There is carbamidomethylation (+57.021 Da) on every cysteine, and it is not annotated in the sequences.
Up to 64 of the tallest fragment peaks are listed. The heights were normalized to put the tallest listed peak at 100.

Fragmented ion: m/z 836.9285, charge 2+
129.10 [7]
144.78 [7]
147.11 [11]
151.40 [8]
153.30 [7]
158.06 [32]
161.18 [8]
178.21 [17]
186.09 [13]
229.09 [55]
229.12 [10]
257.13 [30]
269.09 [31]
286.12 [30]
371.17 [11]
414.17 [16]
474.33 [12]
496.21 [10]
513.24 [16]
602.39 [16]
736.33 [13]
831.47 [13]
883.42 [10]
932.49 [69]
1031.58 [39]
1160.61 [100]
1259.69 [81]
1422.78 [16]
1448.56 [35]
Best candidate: [+43.0058]-NAGQVEVTNDGATILK
Probability: 0.80
Lower-ranked matches: none in contention
Observed mass: 1671.842 Da
Ion assignments:
  129.10 y1-H2O
  147.11 y1
  158.06 b1
  186.09 internal-GQ
  229.09 b2
  229.12 internal-VE
  257.13 internal-AGQ
  269.09 b3-NH3
  286.12 b3
  414.17 b4
  474.33 y4
  496.21 b5-NH3
  513.24 b5
  602.39 y6
  831.47 y8
  932.49 y9
  1031.58 y10
  1160.61 y11
  1259.69 y12

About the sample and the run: Species in the dataset: Spodoptera frugiperda and Trichoplusia ni. Sample details: strain: High Five; material: cells; extract: tryptic peptides, high pH reversed-phase prefractionated; method: MaxQuant Andromeda peak list, HCD FTMS. The proteins underwent trypsin digestion. Note that fragments of known charge are reported as if singly charged.